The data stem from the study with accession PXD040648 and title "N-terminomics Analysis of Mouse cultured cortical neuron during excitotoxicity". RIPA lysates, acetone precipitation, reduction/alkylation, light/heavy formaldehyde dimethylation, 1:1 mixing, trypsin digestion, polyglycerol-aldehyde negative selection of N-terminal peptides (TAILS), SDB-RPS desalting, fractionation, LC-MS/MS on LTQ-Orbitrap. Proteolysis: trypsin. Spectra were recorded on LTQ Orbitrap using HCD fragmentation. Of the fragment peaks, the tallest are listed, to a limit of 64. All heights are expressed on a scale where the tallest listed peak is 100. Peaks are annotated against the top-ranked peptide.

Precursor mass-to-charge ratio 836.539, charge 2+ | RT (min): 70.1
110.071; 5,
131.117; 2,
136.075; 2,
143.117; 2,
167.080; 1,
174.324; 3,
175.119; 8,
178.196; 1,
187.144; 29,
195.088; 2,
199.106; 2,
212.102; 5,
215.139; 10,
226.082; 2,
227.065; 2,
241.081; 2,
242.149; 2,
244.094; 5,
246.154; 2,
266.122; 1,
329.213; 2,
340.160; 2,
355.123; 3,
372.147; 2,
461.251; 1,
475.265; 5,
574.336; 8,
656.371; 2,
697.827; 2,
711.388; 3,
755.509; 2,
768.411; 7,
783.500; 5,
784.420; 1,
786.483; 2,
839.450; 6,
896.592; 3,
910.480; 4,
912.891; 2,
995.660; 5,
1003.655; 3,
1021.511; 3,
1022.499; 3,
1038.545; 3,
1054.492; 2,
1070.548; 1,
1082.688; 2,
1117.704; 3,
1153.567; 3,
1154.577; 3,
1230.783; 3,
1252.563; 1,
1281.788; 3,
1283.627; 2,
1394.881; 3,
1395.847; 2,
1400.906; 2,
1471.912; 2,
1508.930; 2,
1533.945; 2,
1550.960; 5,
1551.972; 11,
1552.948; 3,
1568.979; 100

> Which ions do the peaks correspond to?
[(175.119, "y1 +R"), (574.336, "y5"), (786.483, "y7 +LV"), (1003.655, "y9 +GK(+32.06)"), (1117.704, "y10 +N"), (1230.783, "y11 +L"), (1568.979, "y15"), (329.213, "b4"), (656.371, "y6-NH3"), (1550.960, "y15-H2O"), (242.149, "int QI")]

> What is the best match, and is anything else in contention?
{"(+32.06)-APAGILNGK(+32.06)LVSAQIR": "90%"}

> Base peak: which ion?
The annotation at m/z 1568.979 is y15, which stands for the last 15 residues (PAGILNGKLVSAQIR), charge 1+.

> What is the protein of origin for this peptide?
C-1-tetrahydrofolate synthase, cytoplasmic (Mthfd1, Q922D8), residues 2 to 17.